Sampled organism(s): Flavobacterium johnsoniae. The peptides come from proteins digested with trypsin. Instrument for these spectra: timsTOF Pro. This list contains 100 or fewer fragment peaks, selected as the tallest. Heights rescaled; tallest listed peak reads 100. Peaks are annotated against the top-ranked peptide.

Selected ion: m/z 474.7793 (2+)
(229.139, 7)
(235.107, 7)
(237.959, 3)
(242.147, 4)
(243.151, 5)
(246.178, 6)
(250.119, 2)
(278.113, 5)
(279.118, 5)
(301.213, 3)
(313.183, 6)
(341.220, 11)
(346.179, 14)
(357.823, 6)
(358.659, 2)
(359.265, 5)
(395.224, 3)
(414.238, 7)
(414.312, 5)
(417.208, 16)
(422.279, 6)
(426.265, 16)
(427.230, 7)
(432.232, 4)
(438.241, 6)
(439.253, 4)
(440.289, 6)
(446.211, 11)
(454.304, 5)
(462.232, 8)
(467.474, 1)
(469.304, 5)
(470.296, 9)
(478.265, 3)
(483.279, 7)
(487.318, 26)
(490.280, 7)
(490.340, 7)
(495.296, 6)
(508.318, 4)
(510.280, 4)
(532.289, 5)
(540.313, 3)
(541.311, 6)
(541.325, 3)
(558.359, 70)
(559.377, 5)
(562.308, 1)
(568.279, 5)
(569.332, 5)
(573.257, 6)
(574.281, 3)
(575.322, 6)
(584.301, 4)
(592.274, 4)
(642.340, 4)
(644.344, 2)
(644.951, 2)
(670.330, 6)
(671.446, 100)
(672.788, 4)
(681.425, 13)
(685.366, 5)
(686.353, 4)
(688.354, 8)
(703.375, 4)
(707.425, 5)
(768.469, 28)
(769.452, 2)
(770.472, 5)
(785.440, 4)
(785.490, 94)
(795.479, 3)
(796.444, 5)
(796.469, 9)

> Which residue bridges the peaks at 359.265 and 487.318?
Gap 128.053: glutamine (Q), residue mass 128.059.

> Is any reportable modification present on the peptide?
None to report.

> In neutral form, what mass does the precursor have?
The value is 947.544 Da, the product of (m/z − 1.00728) and 2.

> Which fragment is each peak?
y2+ = 246.178, y3+ = 359.265, y4+ = 487.318, y5+ = 558.359, y6+ = 671.446, y7+ = 785.490, b2+ = 278.113, b4+ = 462.232, b6+ = 703.375, y4-NH3+ = 470.296, y5-NH3+ = 541.325, y7-NH3+ = 768.469, b5-NH3+ = 573.257, b6-H2O+ = 685.366, b6-NH3+ = 686.353, a2+ = 250.119, int(QL) = 242.147, int(QLV) = 341.220, int(NLAQ) = 427.230

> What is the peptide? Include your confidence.
YNLAQLVK - 0.99

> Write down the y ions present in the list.
y2, y3, y4, y5, y6 and y7.

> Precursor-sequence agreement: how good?
The m/z calculates to 474.7793, so the error is 0.0 ppm.